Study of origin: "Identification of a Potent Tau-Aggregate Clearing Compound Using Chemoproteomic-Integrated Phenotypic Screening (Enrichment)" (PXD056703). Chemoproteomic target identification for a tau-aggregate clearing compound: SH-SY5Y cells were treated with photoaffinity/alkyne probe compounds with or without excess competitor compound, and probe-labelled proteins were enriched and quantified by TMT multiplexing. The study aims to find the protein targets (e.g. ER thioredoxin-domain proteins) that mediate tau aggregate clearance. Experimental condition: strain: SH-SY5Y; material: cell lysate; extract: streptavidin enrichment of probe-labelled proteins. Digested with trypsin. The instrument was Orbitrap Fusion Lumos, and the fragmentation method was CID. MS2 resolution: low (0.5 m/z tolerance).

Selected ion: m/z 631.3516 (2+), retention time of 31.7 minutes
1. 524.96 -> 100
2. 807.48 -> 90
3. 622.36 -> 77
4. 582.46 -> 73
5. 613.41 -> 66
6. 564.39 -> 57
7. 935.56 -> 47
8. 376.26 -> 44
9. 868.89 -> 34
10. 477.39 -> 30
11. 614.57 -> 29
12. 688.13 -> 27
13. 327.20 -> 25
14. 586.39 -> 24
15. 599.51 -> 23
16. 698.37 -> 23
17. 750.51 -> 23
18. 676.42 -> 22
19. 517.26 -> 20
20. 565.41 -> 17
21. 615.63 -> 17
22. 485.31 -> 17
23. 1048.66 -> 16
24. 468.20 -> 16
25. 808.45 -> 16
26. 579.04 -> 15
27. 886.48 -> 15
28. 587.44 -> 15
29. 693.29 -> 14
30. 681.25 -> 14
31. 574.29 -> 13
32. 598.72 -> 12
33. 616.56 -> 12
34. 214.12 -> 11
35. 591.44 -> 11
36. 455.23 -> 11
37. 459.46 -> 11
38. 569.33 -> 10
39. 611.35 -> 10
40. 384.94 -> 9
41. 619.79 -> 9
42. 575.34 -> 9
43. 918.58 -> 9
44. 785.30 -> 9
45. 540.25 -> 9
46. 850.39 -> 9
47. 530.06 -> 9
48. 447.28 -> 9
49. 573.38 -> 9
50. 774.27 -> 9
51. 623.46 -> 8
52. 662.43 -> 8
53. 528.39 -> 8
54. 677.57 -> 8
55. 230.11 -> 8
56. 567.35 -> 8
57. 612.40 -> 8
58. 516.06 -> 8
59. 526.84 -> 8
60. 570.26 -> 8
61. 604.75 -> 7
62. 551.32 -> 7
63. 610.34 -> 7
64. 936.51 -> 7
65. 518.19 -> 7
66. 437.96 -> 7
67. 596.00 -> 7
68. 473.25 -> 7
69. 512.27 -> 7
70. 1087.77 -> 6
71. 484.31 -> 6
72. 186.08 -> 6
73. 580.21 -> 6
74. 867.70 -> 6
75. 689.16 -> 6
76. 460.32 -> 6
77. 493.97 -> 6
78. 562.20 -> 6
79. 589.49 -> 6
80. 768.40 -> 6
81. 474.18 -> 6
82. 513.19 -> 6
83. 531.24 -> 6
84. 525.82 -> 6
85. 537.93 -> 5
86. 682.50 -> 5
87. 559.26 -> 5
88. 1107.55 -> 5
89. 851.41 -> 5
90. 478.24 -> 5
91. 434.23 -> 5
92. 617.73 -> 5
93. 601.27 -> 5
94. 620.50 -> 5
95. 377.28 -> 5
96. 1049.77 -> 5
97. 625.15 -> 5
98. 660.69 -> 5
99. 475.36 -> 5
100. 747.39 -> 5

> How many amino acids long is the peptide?
Peptide length = 10 residues.

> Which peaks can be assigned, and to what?
376.26: y1 +K(tmt) | 477.39: y2 +T | 564.39: y3 +S | 693.29: y4 +E | 750.51: y5 +G | 807.48: y6 +G | 935.56: y7 +Q | 1048.66: y8 +L | 524.96: y8²⁺ | 214.12: b2 +NV | 327.20: b3 +L | 455.23: b4 +Q | 512.27: b5 +G | 569.33: b6 +G | 698.37: b7 +E | 785.30: b8 +S | 886.48: b9 +T | 676.42: y4-NH3 | 551.32: b6-H2O | 768.40: b8-NH3 | 186.08: a2 | 484.31: a5 | 622.36: prec-H2O²⁺ | 377.28: y1 isotope | 478.24: y2 isotope | 565.41: y3 isotope | 677.57: y4-NH3 isotope | 808.45: y6 isotope | 936.51: y7 isotope | 1049.77: y8 isotope

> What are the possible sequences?
NVLQGGESTK(tmt)
Match confidence: 99%

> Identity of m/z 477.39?
Ion y2 is the peak at m/z 477.39: the last 2 residues (TK), charge 1+.

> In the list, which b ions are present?
b2, b3, b4, b5, b6, b7, b8 and b9.

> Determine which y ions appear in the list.
y1, y2, y3, y4, y5, y6, y7 and y8.

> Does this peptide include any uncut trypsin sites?
There are none.